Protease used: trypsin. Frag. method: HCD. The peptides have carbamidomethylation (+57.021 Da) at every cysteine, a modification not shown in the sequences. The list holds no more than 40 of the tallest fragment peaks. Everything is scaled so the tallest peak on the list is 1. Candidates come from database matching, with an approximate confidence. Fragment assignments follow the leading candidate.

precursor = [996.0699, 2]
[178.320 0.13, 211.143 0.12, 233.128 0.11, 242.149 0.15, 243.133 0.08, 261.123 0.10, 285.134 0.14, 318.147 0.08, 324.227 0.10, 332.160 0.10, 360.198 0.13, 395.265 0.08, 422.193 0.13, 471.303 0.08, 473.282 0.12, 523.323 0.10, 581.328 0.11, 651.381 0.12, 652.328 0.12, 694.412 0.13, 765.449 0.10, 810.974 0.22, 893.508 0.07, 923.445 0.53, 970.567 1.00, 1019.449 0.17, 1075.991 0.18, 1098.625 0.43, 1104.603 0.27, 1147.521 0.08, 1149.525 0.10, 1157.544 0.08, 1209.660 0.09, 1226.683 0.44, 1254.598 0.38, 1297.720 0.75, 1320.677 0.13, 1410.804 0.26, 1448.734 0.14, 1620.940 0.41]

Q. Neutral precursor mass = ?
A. 1990.125 Da, calculated as (m/z − 1.00728) × 2.

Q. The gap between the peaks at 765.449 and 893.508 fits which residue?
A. The residue matching the gap of 128.059 is glutamine (Q), residue mass 128.059.

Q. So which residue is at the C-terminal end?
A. The residue is arginine (R).

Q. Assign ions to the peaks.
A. 360.198 = y3 +ANR, 473.282 = y4 +I, 970.567 = y9, 1098.625 = y10 +Q, 1226.683 = y11 +Q, 1297.720 = y12 +A, 1410.804 = y13 +L, 1620.940 = y15 +PL, 810.974 = y15^2, 242.149 = b3 +GAL, 581.328 = b6 +EPL, 694.412 = b7 +L, 765.449 = b8 +A, 893.508 = b9 +Q, 1209.660 = y11-NH3, 211.143 = int(PL), 243.133 = int(LE), 324.227 = int(PLL), 395.265 = int(PLLA), 523.323 = int(PLLAQ), 651.381 = int(PLLAQQ)

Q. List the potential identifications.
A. GALEPLLAQQPSSLIIANR
Match confidence: high, 99%
Next best: none close
Likely interfering peptide: FHHISTDEVYGDLHGVDDLFTETTPYAPSSPYSASK (4+, m/z 996.71): 285.134 = b2, 422.193 = b3, 652.328 = y6, 923.445 = y9, 1157.544 = y11, 1254.598 = y12